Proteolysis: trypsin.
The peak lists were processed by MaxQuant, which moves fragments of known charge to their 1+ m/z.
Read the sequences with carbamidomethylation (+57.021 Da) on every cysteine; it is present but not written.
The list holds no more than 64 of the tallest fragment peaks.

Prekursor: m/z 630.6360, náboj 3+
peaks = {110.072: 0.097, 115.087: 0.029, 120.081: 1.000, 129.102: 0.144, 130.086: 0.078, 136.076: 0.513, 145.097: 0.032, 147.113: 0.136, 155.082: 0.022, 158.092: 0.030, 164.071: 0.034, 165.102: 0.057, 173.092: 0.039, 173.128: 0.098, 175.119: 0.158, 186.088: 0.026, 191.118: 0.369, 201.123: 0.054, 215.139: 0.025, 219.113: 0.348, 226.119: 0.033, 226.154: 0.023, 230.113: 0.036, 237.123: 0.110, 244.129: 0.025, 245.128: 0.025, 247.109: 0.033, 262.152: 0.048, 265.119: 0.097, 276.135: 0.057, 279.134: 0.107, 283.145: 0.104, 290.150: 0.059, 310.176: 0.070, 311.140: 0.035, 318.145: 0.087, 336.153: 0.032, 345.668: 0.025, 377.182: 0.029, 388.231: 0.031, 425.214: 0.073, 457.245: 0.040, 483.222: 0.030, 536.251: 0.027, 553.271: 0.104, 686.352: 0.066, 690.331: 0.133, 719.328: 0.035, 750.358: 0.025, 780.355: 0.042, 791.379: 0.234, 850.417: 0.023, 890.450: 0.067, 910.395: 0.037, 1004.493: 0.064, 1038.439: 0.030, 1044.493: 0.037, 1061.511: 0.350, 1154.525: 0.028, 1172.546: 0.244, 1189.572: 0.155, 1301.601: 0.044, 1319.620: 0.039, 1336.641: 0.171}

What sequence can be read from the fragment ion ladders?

In neutral form, the 3+ precursor at m/z 630.6360 has a mass of 1888.886 Da.

From the C-terminus, the y series, with water plus one proton (19.018) as its origin:
y1 175.119: +156.101 = R
y2 262.152: +87.033 = S
y3 425.214: +163.062 = Y
y4 553.271: +128.057 = Q
y5 690.331: +137.060 = H
y6 791.379: +101.048 = T
y7 890.450: +99.071 = V
y8 1004.493: +114.043 = N
y9 1061.511: +57.018 = G
y10 1189.572: +128.061 = Q
y11 1336.641: +147.069 = F
Final y -> MH+: 553.25 = residues not identified by this step

b series, read from the N-terminus, beginning at a proton (1.007):
b2 219.113: +218.106 = a mass that would fit A + F
b3 290.150: +71.037 = A

Across the two ladders, b 290.150 to the complement of y 1336.641: 264.11 = a mass that would fit T + Y

Partial sequence: <218.106>A<264.11>FQGNVTHQYSR.

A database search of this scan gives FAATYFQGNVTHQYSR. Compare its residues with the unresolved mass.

FA weighs 218.106, for the gap of 218.106.
TY weighs 264.111, for the gap of 264.11.
Whole peptide: calculated 1888.886 Da, measured 1888.886.

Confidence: 0.99
Fragment matches:
m/z 110.072: imm. H
m/z 120.081: imm. F
m/z 136.076: imm. Y
m/z 145.097: internal AT-CO
m/z 155.082: internal AT-H2O
m/z 158.092: y1-NH3
m/z 173.092: internal AT
m/z 173.128: internal VT-CO
m/z 175.119: y1
m/z 186.088: internal QG
m/z 191.118: a2
m/z 201.123: internal VT
m/z 219.113: b2
m/z 226.119: internal AAT-H2O
m/z 237.123: internal TY-CO
m/z 244.129: internal AAT
m/z 247.109: internal TY-H2O
m/z 262.152: y2
m/z 265.119: internal TY
m/z 276.135: internal FQ
m/z 283.145: internal YF-CO
m/z 290.150: b3
m/z 311.140: internal YF
m/z 318.145: internal ATY-H2O
m/z 336.153: internal ATY
m/z 345.668: y5++
m/z 425.214: y3
m/z 483.222: internal ATYF
m/z 536.251: b5-H2O
m/z 553.271: y4
m/z 690.331: y5
m/z 750.358: y12++
m/z 791.379: y6
m/z 890.450: y7
m/z 1004.493: y8
m/z 1044.493: y9-NH3
m/z 1061.511: y9
m/z 1172.546: y10-NH3
m/z 1189.572: y10
m/z 1319.620: b12-H2O
m/z 1336.641: y11